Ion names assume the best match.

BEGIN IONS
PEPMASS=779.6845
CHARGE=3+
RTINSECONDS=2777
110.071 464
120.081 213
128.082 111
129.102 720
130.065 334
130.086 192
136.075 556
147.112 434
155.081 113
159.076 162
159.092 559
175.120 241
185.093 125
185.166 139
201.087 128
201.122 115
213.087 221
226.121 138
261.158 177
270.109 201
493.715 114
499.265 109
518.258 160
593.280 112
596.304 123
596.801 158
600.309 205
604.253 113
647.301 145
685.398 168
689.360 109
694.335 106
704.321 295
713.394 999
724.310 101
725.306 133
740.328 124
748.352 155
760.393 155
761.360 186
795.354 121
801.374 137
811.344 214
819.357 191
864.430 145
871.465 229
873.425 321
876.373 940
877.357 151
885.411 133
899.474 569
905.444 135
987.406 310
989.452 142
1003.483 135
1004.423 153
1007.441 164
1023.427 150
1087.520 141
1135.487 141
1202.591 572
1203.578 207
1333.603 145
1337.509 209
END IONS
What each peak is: 129.102 -> y1-H2O, 130.086 -> y1-NH3, 147.112 -> y1, 159.092 -> immonium W, 261.158 -> y2, 493.715 -> y9-H2O²⁺, 499.265 -> b4, 518.258 -> y4, 593.280 -> b10-NH3²⁺, 600.309 -> b5, 647.301 -> y5, 685.398 -> a6, 704.321 -> y6, 713.394 -> b6, 819.357 -> y7, 876.373 -> y8, 899.474 -> b7, 987.406 -> y9-NH3, 1004.423 -> y9, 1135.487 -> y10, 1202.591 -> b10, 1333.603 -> b11, 1337.509 -> y12
Leading candidate: RDNLTLWTSDMQGDGEEQNK
Reliability: 0.99
Mods: none
Chemical formula: C95H149N29O38S
Error: -1.0 ppm
Bond coverage: 14 of 19
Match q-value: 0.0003
Precursor neutral mass: 2336.032 Da
Order not fixed by the main ion series: R1-L4, S9-D10, E17-Q18

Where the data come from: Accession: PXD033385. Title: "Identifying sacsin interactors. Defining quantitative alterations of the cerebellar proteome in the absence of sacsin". Organisms in this study: Homo sapiens and Mus musculus. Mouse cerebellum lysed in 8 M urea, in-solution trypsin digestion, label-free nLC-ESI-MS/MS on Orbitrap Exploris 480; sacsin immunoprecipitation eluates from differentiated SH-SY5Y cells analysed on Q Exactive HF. Recorded for this sample: strain: C57BL/6; material: cerebellum; genotype: Sacs knockout; extract: whole tissue lysate (8 M urea); method: Orbitrap Exploris 480. The sample was digested using trypsin. Fragmentation by HCD.